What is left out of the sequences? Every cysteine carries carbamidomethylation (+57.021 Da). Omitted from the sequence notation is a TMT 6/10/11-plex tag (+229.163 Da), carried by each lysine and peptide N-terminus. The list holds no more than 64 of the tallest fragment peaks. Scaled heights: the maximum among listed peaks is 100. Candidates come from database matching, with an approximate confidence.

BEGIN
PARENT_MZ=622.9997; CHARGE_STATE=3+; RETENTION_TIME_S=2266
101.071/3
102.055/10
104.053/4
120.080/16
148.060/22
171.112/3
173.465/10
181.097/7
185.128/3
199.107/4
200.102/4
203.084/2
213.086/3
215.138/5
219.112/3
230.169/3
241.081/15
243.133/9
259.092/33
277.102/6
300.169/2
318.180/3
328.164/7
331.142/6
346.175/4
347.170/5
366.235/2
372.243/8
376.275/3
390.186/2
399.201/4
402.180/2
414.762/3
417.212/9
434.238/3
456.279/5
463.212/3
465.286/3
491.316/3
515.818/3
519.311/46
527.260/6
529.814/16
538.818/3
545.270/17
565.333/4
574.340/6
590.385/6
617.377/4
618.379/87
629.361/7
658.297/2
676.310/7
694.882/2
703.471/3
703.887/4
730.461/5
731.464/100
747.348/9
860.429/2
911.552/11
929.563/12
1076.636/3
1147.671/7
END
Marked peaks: 148.060 (y1), 277.102 (y2), 390.186 (y3), 372.243 (b2), 519.311 (b3), 618.379 (b4), 731.464 (b5), 929.563 (b7), 1076.636 (b8), 1147.671 (b9), 259.092 (y2-18), 911.552 (b7-18), 491.316 (a3), 590.385 (a4), 703.471 (a5), 171.112 (int PT-28), 181.097 (int PT-18), 185.128 (int AL), 199.107 (int PT), 200.102 (int AQ), 203.084 (int MA), 215.138 (int LE-28), 219.112 (int AF), 243.133 (int LE), 318.180 (int AFV), 328.164 (int PTF-18), 331.142 (int AQM), 346.175 (int PTF), 347.170 (int FAQ), 402.180 (int AQMA), 417.212 (int PTFA), 545.270 (int PTFAQ), 676.310 (int PTFAQM), 101.071 (imm(Q)), 102.055 (imm(E)), 104.053 (imm(M)), 120.080 (imm(F)), 230.169 (whole tag)
Hits:
  AAFVLPTFAQMALEQ[+0.9840], 99%
Modifications: deamidation on Q15; Explained intensity: 79%; Cleavages seen: 10 of 14; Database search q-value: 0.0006; Neutral mass: 1865.977 Da; Order taken from the database: A1-A2, P6-T7, Q10-A12

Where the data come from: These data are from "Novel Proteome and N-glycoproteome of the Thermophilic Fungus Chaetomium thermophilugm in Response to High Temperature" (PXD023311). The biological material was derived from Thermochaetoides thermophila. Recorded for this sample: strain: CGMCC 3.17990; material: mycelium; medium: CCM medium; time: 3 days growth; temperature: 30, 50 and 55 °C mixed in one TMT set; fraction: 8. Protease: trypsin. MS/MS on Q Exactive Plus, fragmentation by HCD.